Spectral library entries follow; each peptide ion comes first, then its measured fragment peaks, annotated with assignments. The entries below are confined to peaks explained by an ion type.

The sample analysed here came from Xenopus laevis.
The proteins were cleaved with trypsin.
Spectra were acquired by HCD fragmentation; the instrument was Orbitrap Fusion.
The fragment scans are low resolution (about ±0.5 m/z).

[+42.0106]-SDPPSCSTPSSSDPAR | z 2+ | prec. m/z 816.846
175.1 ... 9 y1
342.1 ... 14 b3
343.1 ... 44 y3
439.2 ... 6 b4
632.3 ... 6 y6
646.4 ... 10 y13^2+
694.9 ... 100 y14^2+
798.4 ... 8 y8-18
799.3 ... 15 b8-18
917.3 ... 6 y9
1004.5 ... 16 y10
1005.5 ... 8 y10 iso1
1107.5 ... 10 y11
1194.5 ... 8 y12
1195.5 ... 7 y12 iso1
1291.6 ... 26 y13
1292.6 ... 23 y13 iso1
Assignment confidence: 0.99

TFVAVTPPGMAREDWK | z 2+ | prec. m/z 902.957
129.2 ... 39 y1-18
147.0 ... 21 y1
221.1 ... 19 a2
249.1 ... 43 b2
333.2 ... 13 y2
348.1 ... 29 b3
401.2 ... 12 b4-18
419.2 ... 32 b4
420.2 ... 11 b4 iso1
518.3 ... 12 b5
593.9 ... 22 y10^2+
619.4 ... 13 b6
644.4 ... 14 y11^2+
787.3 ... 40 y6-17
788.3 ... 24 y6-17 iso1
1089.4 ... 18 y9
1169.6 ... 13 y10-17
1186.5 ... 100 y10
1187.5 ... 58 y10 iso1
1287.6 ... 49 y11
1288.5 ... 33 y11 iso1
Assignment confidence: 0.99